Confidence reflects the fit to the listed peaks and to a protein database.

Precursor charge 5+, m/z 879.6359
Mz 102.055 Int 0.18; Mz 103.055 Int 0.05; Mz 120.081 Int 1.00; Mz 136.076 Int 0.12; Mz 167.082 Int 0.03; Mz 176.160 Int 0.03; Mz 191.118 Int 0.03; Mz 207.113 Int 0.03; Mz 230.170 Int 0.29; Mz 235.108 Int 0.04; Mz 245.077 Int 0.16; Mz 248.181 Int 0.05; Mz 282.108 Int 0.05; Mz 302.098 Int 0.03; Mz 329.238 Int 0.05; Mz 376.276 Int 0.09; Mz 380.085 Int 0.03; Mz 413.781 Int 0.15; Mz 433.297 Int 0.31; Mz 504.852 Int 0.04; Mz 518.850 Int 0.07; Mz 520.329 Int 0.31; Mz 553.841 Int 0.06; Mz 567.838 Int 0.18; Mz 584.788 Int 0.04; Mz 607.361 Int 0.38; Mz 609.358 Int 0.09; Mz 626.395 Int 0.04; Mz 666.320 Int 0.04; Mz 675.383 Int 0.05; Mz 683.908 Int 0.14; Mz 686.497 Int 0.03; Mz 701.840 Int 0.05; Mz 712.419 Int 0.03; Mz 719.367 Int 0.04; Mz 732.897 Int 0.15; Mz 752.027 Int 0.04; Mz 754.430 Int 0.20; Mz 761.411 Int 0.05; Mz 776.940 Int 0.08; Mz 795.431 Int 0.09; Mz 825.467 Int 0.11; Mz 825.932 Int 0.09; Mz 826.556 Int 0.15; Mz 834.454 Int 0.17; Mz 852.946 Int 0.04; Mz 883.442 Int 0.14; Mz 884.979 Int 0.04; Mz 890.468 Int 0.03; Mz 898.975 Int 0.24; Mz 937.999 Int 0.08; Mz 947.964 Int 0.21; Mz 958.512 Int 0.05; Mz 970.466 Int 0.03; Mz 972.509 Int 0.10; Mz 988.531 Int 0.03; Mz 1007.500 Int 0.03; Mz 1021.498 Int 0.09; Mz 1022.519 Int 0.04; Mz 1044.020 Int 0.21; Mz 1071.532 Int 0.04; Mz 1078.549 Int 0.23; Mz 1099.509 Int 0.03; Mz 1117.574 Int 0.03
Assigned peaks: 376.276 y1 +K[+229.1629] | 433.297 y2 +G | 520.329 y3 +S | 607.361 y4 +S | 754.430 y5 +F | 825.467 y6 +A | 988.531 y7 +Y | 1117.574 y8 +E | 795.431 y10++ +K[+229.1629]D | 852.946 y11++ +D | 937.999 y13++ +GL | 752.027 y16+++ +PS[+79.9663]D | 329.238 b1 +[+229.1629]-V | 686.497 b2 +K[+229.1629] | 567.838 b6++ | 675.383 b8++ +TN | 732.897 b9++ +D | 761.411 b10++ +G | 825.932 b11++ +E | 883.442 b12++ +D | 947.964 b13++ +E | 1021.498 b14++ +F | 1078.549 y16-H3PO4++ | 826.556 b4-H3PO4 | 413.781 b4-H3PO4++ | 518.850 b6-H3PO4++ | 609.358 b7-H2O++ | 626.395 b8-H3PO4++ | 683.908 b9-H3PO4++ | 712.419 b10-H3PO4++ | 776.940 b11-H3PO4++ | 834.454 b12-H3PO4++ | 898.975 b13-H3PO4++ | 972.509 b14-H3PO4++ | 207.113 internal-YA-CO | 235.108 internal-YA | 245.077 internal-ED | 302.098 internal-DGE | 380.085 internal-PS[+79.9663]D | 102.055 imm E | 120.081 imm F | 136.076 imm Y | 230.170 cleaved tag
Peptide matches: {"[+229.1629]-VK[+229.1629]AS[+79.9663]PITNDGEDEFVPS[+79.9663]DGLDK[+229.1629]DEYAFSSGK[+229.1629]": "99%"}
Modifications: a TMT 6/10/11-plex tag on the N-terminus, a TMT 6/10/11-plex tag on K2, phosphorylation on S4, phosphorylation on S17, a TMT 6/10/11-plex tag on K22 and a TMT 6/10/11-plex tag on K31
Formula: C176[13C]16H299N39[15N]4O69P2
Precursor error: +7.5 ppm
From protein: DNA topoisomerase 2-beta (Top2b, Q64511)
Order not shown by the fragments: A3-I6, T7-N8, P16-D18, G19-L20, K22-D23

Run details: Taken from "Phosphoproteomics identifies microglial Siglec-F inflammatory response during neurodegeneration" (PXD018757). Material from Mus musculus was analysed. Conditions of this sample: method: TMT labelled, phosphopeptide enrichment, LC-MS/MS. The digest was prepared with trypsin. Ion dissociation was performed by HCD.